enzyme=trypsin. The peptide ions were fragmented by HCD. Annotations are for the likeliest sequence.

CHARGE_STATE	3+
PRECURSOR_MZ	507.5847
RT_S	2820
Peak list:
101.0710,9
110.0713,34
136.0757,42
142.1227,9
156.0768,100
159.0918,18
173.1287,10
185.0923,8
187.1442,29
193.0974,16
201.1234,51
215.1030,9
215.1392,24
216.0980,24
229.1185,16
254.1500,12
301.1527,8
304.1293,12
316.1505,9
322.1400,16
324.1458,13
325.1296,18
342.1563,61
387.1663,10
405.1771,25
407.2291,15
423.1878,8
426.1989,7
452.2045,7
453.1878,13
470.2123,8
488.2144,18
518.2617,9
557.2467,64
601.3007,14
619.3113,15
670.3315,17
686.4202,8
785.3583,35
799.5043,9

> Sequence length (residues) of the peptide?
It contains 13 residues.

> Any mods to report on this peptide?
None.

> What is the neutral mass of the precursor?
Computed: 1519.732 Da. Method: (m/z − 1.00728) × 3.

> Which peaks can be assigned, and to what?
{"y(1)": 156.08, "y(2)": 342.16, "y(3)": 470.21, "y(4)": 557.25, "y(5)": 670.33, "y(6)": 785.36, "b(2)": 215.14, "y(2)-H2O": 324.15, "y(3)-H2O": 452.20, "y(3)-NH3": 453.19, "b(3)-H2O": 254.15, "b(5)-H2O": 518.26, "b(6)-H2O": 619.31, "a(2)": 187.14, "TV-CO internal": 173.13, "TV internal": 201.12, "VD internal": 215.10, "SQ internal": 216.10, "DI internal": 229.12, "TGY-H2O internal": 304.13, "TVD internal": 316.15, "TGY internal": 322.14, "TGYT internal": 423.19, "immonium Q": 101.07, "immonium H": 110.07, "immonium Y": 136.08, "immonium W": 159.09}

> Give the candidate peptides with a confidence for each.
1. ITGYTTVDISQWH, 99%

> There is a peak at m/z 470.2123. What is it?
What appears at m/z 470.2123 is y(3), namely the last 3 residues (QWH), charge 1+.

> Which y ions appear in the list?
y1, y2, y3, y4, y5 and y6.